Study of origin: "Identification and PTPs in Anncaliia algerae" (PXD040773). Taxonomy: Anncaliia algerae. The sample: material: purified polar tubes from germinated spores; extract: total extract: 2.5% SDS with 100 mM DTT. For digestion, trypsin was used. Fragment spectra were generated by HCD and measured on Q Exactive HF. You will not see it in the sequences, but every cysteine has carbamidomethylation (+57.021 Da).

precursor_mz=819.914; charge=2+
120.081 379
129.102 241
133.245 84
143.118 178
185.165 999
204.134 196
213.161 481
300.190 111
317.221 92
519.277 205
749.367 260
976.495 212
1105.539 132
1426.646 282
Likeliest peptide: IVSSFENLTEDSLGK
Estimated confidence: secure
Close rivals: none
Modifications: none
Monoisotopic mass: 1637.8148 Da
Measured neutral mass: 1637.813 Da
Order not fixed by the main ion series: I1-V2, S4-F5, N7-L8, T9-E10, D11-S12, G14-K15
Fragment matches:
  120.081 imm. F
  129.102 y1-H2O
  185.165 a2
  204.134 y2
  213.161 b2
  300.190 b3
  317.221 y3
  519.277 y5
  749.367 y7
  976.495 y9
  1105.539 y10
  1426.646 y13